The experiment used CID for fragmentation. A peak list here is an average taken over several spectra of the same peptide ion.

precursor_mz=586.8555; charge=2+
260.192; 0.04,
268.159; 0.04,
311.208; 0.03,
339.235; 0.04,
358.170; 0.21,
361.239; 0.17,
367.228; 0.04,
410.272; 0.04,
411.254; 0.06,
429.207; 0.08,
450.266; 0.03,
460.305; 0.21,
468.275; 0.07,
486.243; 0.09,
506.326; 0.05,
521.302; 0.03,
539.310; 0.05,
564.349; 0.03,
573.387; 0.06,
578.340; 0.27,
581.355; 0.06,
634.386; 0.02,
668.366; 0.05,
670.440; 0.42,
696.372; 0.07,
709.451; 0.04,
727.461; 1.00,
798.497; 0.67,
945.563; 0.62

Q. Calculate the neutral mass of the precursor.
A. 1171.696 Da = 2 × (m/z − 1.00728).

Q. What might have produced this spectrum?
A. QVFAGPIVTLK, 99%

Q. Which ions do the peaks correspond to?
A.
  260.192 y2
  268.159 int. GPI
  358.170 b3-NH3
  361.239 y3
  367.228 int. GPIV
  411.254 int. PIVT
  429.207 b4-NH3
  460.305 y4
  573.387 y5
  670.440 y6
  709.451 y7-H2O
  727.461 y7
  798.497 y8
  945.563 y9

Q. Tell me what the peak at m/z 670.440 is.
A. At m/z 670.440 the ion is y6, which denotes the last 6 residues (PIVTLK), charge 1+.

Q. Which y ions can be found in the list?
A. y2, y3, y4, y5, y6, y7, y8 and y9.